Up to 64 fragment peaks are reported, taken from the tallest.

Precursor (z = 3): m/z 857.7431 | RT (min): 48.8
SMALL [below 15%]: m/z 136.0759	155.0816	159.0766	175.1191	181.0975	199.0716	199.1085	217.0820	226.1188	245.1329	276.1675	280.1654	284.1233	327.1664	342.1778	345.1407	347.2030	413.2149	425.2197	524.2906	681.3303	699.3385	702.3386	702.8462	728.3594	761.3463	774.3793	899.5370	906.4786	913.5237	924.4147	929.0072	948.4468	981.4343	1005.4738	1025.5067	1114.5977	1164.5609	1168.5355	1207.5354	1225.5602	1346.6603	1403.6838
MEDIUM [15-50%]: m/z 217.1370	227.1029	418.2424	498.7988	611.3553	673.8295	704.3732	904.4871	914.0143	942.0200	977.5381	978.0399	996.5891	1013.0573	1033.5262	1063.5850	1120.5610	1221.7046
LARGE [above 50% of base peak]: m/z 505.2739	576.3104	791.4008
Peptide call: MLPTVGEGYGYGPESELSQASAATR
ID confidence: 99%
Precursor mass error: +4.5 ppm; Intensity explained: 58%; Source protein: RNA-binding protein 4B (RBM4B, Q9BQ04); Residues: 312-336; Measured neutral mass: 2570.207 Da
Peak annotations: 175.1191 (y1) | 276.1675 (y2) | 347.2030 (y3) | 418.2424 (y4) | 505.2739 (y5) | 576.3104 (y6) | 704.3732 (y7) | 791.4008 (y8) | 904.4871 (y9) | 1033.5262 (y10) | 1120.5610 (y11) | 1346.6603 (y13) | 673.8295 (y13(2+)) | 1403.6838 (y14) | 702.3386 (y14(2+)) | 245.1329 (b2) | 728.3594 (b7) | 948.4468 (b9) | 1005.4738 (b10) | 1168.5355 (b11) | 1225.5602 (b12) | 774.3793 (y8-17) | 425.2197 (b4-18) | 524.2906 (b5-18) | 1207.5354 (b12-18) | 217.1370 (a2) | 155.0816 (int(GP)) | 159.0766 (int(AS)) | 181.0975 (int(PT-18)) | 199.0716 (int(ES-18)) | 199.1085 (int(PT)) | 217.0820 (int(ES)) | 227.1029 (int(PE)) | 284.1233 (int(GPE)) | 136.0759 (imm Y) | 702.8462 (y14(2+)+i)

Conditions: In terms of species, the sample is from Homo sapiens. Note that fragmentation was by HCD.